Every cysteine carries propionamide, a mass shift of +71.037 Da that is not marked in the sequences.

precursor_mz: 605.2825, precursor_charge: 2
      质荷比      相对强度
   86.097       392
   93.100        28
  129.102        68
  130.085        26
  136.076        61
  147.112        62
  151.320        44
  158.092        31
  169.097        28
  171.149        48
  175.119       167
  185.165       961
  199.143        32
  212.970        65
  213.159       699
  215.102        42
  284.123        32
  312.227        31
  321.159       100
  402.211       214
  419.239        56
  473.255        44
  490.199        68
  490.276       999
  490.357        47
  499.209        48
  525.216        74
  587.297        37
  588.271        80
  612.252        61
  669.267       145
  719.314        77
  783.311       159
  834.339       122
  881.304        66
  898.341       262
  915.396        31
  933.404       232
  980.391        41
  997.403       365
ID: LVVDNGSGM(ox)CK, probability 0.99
Formula: C48H84N14O18S2; Bonds covered: 8 of 10; Neutral mass: 1208.550 Da; Cleavage: one end was not made by the enzyme; Residues whose order the peaks leave open: L1-V2, G8-M9
Marked peaks: 147.112 [y1]; 321.159 [y2]; 525.216 [y4]; 612.252 [y5]; 669.267 [y6]; 783.311 [y7]; 898.341 [y8]; 997.403 [y9]; 499.209 [y9++]; 213.159 [b2]; 312.227 [b3]; 129.102 [y1-H2O]; 130.085 [y1-NH3]; 719.314 [y7-CH4SO]; 834.339 [y8-CH4SO]; 881.304 [y8-NH3]; 933.404 [y9-CH4SO]; 980.391 [y9-NH3]; 490.199 [y9-H2O++]; 185.165 [a2]; 171.149 [int(VV-CO)]; 199.143 [int(VV)]; 215.102 [int(VD)]; 86.097 [imm(L/I)]

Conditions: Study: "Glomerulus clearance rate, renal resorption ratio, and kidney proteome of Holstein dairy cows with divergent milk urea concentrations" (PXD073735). The sample derives from Bos taurus. Conditions of this sample: strain: German Holstein; material: kidney cortex and medulla; medium: total mixed ration, 15% crude protein. The sample was digested using trypsin. These spectra were measured on Q Exactive HF.